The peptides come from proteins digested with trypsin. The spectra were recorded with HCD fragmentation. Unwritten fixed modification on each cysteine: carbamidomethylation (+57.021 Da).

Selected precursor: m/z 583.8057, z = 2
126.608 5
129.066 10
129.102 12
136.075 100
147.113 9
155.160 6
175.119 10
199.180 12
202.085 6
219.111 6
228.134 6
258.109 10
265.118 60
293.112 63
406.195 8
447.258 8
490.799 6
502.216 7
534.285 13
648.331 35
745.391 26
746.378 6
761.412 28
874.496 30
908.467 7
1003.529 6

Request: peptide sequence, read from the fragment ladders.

The precursor at m/z 583.8057, charge 2+, has a neutral mass of 1165.597 Da.

The y ladder begins at 19.018 (water plus a proton) and is read from the C-terminus:
y1 147.113: +128.095 = K
y? 447.258: +300.145 = residues left unassigned
y? 534.285: +87.027 = S
y? 648.331: +114.046 = N
y? 761.412: +113.081 = L/I
y? 874.496: +113.084 = L/I
y? 1003.529: +129.033 = E
Last y -> MH+ (whole peptide): 163.08 = Y

b ladder (N-terminus first), start = proton (1.007):
b2 293.112: +292.105 = tentatively E + Y, order unknown
b3 406.195: +113.083 = L/I

From these steps alone: YELLNS{300.145}K. Read L as L or I.

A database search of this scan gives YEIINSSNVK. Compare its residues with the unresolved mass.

The gap of 300.145 is SNV, calculated 300.143.
The whole peptide comes to 1165.598 Da, against 1165.597 measured.

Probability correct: 99%
Peak labels:
mz,ion
129.102,y1-H2O
136.075,imm. Y
147.113,y1
228.134,int(IN)
265.118,a2
293.112,b2
406.195,b3
447.258,y4
534.285,y5
648.331,y6
761.412,y7
874.496,y8
1003.529,y9